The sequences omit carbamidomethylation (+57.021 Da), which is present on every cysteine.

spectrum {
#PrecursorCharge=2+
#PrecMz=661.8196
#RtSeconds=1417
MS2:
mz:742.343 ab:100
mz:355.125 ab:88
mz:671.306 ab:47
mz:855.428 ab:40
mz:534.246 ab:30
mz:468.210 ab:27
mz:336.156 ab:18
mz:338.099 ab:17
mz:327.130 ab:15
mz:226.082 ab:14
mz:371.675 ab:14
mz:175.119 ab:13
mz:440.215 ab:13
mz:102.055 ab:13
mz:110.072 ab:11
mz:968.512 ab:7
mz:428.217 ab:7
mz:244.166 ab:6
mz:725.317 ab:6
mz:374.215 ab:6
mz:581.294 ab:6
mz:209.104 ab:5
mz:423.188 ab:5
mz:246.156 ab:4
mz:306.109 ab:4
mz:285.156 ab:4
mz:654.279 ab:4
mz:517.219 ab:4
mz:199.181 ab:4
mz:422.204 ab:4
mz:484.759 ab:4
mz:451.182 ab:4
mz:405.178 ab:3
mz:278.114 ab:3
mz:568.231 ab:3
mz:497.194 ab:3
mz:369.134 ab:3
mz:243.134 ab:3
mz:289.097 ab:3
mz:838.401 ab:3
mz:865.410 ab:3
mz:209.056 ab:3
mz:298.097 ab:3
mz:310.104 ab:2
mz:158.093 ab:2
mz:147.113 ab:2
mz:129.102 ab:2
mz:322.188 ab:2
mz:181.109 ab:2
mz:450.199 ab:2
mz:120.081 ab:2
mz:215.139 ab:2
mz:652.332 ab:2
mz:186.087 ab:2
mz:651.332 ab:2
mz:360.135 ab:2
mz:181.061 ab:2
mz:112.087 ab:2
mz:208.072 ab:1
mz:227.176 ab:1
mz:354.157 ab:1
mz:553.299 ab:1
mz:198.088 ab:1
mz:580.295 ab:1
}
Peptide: (pyro)-QNELIAHCQAR
Est. probability: 99%
PTMs: cyclisation to pyroglutamate on the N-terminus
Precursor mass error: +3.7 ppm
Ion assignments: immonium E = 102.055, immonium H = 110.072, immonium R-NH3 = 112.087, y(1)-NH3 = 158.093, y(1) = 175.119, int. AH-CO = 181.109, a(2) = 198.088, int. LI-CO = 199.181, b(2)-H2O = 208.072, b(2)-NH3 = 209.056, int. AH = 209.104, int. EL-CO = 215.139, b(2) = 226.082, int. LI = 227.176, int. EL = 243.134, y(2) = 246.156, int. CQ = 289.097, int. HC = 298.097, int. IAH = 322.188, a(3) = 327.130, y(5)^2+ = 336.156, b(3)-NH3 = 338.099, b(3) = 355.125, int. CQA = 360.135, int. AHC = 369.134, y(6)^2+ = 371.675, y(3) = 374.215, y(7)^2+ = 428.217, a(4) = 440.215, b(4)-H2O = 450.199, b(4)-NH3 = 451.182, b(4) = 468.210, y(8)^2+ = 484.759, int. AHCQ = 497.194, y(4)-NH3 = 517.219, y(4) = 534.246, a(5) = 553.299, b(5) = 581.294, b(6) = 652.332, y(5)-NH3 = 654.279, y(5) = 671.306, y(6)-NH3 = 725.317, y(6) = 742.343, y(7)-NH3 = 838.401, y(7) = 855.428, y(8) = 968.512

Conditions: The specimen is from Homo sapiens. Sample conditions: clinical group: histologically normal; time: adult; material: kidney; extract: basic reversed-phase peptide fractionation; method: basic reversed-phase fractionation, LTQ Orbitrap Velos; fraction: 21. The fragmentation method was HCD.